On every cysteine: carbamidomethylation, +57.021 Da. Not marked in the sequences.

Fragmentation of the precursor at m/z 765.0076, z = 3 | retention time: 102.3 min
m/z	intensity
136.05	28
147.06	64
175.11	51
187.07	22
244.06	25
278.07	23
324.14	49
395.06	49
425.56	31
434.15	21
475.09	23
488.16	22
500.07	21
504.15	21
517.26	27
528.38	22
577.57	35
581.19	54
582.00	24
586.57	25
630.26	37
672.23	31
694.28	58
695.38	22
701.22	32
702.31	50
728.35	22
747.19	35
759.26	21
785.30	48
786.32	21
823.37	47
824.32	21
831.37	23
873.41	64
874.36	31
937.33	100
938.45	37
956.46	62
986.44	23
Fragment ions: 175.11 = y1, 434.15 = y3, 581.19 = y4, 694.28 = y5, 823.37 = y6, 937.33 = y7, 324.14 = b2, 395.06 = b3, 672.23 = b5, 785.30 = b6, 586.57 = b10²⁺, 759.26 = precursor-H2O³⁺, 136.05 = imm(Y), 582.00 = y4 M+1, 695.38 = y5 M+1, 786.32 = b6 M+1, 938.45 = y7 M+1
What it could be:
- YCAYNIGDQSAINELM[+15.9949]QMR: 95%
- YCAYNIGDQSAINELMQM[+15.9949]R: 5%
Too few site-determining ions to place the modification firmly.
Monoisotopic mass: 2291.9973 Da | Precursor error: +1.6 ppm | Explained intensity: 48% | Bond coverage: 11 of 18 | Source protein: Signal recognition particle subunit SRP68 (Srp68, Q8BMA6) | Location: 245-263 | Precursor neutral mass: 2292.001 Da | Residues whose order the peaks leave open: Y1-C2, Y4-N5, G7-S10, A11-I12, Q17-M18

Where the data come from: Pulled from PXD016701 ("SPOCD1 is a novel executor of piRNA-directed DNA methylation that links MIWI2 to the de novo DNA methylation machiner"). Biological source: Mus musculus. Conditions of this sample: material: foetal testis; time: embryonic day 16.5; genotype: wild type; treatment: benzonase; extract: anti-HA immunoprecipitation. The proteins underwent trypsin digestion. Recorded with HCD fragmentation (instrument: Orbitrap Fusion Lumos). MS2 resolution: low (0.5 m/z tolerance).